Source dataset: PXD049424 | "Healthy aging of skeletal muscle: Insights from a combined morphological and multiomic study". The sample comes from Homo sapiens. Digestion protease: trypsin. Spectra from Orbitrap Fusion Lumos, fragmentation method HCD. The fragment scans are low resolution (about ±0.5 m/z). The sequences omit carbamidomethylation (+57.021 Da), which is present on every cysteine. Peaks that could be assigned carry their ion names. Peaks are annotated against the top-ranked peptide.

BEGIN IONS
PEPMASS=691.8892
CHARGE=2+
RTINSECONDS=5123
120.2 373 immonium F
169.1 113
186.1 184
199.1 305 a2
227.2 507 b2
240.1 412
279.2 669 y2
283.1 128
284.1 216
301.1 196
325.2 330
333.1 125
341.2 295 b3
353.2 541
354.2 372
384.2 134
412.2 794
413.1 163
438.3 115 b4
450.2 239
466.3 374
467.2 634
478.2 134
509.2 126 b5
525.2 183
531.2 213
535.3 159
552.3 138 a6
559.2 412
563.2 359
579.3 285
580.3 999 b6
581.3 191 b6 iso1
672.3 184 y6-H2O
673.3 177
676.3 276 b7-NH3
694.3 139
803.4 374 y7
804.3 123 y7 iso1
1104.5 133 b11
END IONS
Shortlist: {"ILNPAAIPEGQFI": "very high, 99%"}
PTMs: none; Chemical formula: C65H103N15O18; Monoisotopic mass: 1381.7606 Da; Explained intensity: 41%; Bonds covered: 6 of 12; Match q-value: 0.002; Neutral mass: 1381.764 Da; Specificity: one end was not made by the enzyme